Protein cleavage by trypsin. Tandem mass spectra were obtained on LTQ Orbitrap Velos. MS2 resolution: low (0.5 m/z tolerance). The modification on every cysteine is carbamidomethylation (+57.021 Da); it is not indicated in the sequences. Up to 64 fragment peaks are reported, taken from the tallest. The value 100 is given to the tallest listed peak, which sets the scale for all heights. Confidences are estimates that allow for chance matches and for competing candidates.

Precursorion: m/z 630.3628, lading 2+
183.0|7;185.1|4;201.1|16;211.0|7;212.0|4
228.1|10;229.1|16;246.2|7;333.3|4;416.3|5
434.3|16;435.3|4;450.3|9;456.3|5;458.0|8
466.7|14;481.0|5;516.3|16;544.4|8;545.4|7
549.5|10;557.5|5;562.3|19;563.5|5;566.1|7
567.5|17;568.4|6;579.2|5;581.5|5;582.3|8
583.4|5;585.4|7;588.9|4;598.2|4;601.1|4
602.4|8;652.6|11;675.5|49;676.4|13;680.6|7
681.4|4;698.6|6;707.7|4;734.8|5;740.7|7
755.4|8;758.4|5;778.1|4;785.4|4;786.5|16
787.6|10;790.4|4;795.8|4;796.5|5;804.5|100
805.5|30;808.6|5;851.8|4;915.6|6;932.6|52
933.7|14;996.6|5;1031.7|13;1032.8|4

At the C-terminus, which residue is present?
Lysine, K.

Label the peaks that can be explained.
y2 +VK 246.2 | y3 +S 333.3 | y4 +T 434.3 | y5 +Q 562.3 | y6 +I 675.5 | y7 +E 804.5 | y8 +K 932.6 | y8^2 466.7 | y9 +V 1031.7 | y9^2 516.3 | b2 +EV 229.1 | b4 +VK 456.3 | b5 +E 585.4 | y2-H2O 228.1 | y4-H2O 416.3 | y5-H2O 544.4 | y7-H2O 786.5 | y8-NH3 915.6 | b5-H2O 567.5 | b9-H2O 996.6 | a2 201.1 | y4+i 435.3 | y5+i 563.5 | y6+i 676.4 | y7-H2O+i 787.6 | y7+i 805.5 | y8+i 933.7 | y9+i 1032.8

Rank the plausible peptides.
* EVVKEIQTSVK - very high

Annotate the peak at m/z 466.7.
m/z 466.7 is y8^2: the last 8 residues (KEIQTSVK), charge 2+.